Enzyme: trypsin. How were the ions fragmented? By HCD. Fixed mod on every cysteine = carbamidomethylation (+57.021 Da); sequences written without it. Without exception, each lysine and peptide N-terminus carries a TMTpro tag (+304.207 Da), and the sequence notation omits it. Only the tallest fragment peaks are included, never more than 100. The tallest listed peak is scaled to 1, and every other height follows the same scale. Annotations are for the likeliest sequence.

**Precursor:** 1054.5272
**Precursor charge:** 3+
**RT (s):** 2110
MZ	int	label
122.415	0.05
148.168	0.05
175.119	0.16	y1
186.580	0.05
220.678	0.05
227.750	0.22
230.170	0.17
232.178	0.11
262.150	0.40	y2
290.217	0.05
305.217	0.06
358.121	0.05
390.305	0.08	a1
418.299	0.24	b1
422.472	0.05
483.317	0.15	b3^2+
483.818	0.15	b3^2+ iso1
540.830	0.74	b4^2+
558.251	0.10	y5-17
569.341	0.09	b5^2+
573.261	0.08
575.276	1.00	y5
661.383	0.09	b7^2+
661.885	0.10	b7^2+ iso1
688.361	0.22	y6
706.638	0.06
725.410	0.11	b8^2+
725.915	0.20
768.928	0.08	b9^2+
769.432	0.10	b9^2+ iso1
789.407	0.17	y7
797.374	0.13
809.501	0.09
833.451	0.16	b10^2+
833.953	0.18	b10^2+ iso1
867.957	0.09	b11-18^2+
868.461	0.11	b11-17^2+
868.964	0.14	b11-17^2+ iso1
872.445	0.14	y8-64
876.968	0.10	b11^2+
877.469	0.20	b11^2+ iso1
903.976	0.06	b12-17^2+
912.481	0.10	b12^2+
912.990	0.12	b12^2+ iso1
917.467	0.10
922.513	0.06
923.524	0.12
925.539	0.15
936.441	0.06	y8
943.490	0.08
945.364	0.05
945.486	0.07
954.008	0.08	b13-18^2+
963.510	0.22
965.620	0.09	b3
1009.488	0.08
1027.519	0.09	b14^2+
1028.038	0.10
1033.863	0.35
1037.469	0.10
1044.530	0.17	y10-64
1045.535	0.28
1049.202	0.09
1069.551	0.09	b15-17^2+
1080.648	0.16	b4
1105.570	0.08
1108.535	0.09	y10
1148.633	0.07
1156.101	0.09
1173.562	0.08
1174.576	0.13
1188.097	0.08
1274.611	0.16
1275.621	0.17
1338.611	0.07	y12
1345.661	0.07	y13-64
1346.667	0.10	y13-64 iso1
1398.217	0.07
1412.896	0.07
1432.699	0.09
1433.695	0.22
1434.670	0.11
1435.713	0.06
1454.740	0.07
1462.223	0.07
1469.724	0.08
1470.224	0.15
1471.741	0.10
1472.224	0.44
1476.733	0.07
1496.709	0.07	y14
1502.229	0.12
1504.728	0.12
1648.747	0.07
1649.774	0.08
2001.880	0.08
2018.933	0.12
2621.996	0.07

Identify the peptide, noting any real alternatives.
- IKDDGPSQSESATETAM[Oxidation]TLPSESR: 0.99

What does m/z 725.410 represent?
Ion b8^2+ is the peak at m/z 725.410: the first 8 residues (IKDDGPSQ), charge 2+.

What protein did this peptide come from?
Leucine-rich repeat-containing protein 40 (LRRC40, Q9H9A6), residues 369 to 392.

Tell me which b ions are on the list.
b1, b3, b4, b5, b7, b8, b9, b10, b11, b12 and b14.